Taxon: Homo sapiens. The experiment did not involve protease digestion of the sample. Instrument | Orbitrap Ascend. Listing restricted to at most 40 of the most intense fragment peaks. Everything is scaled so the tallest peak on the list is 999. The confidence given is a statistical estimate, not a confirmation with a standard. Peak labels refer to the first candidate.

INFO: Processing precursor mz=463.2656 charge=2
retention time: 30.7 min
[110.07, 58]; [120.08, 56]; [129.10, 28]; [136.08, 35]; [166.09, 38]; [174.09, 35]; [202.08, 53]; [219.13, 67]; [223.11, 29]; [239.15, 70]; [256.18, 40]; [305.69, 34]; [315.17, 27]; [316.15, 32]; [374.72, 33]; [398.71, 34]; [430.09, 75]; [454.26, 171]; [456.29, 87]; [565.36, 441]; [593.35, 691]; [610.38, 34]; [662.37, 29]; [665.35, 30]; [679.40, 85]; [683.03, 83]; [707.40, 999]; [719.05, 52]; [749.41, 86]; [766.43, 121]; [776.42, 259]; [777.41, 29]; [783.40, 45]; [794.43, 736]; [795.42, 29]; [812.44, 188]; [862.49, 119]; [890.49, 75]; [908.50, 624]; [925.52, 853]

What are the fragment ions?
110.07 is immonium H, 174.09 is int(NS-CO), 202.08 is int(NS), 219.13 is y2, 239.15 is b2-NH3, 256.18 is b2, 315.17 is y3-H2O, 316.15 is y3-NH3, 454.26 is p-H2O++, 456.29 is b4, 565.36 is a5, 593.35 is b5, 679.40 is a6, 707.40 is b6, 766.43 is a7, 776.42 is b7-H2O, 777.41 is b7-NH3, 794.43 is b7, 925.52 is p

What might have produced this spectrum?
VRLSHNSL (confident)

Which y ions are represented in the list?
y2.

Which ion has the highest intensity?
Identity of m/z 707.40: b6 - the first 6 residues (VRLSHN), charge 1+.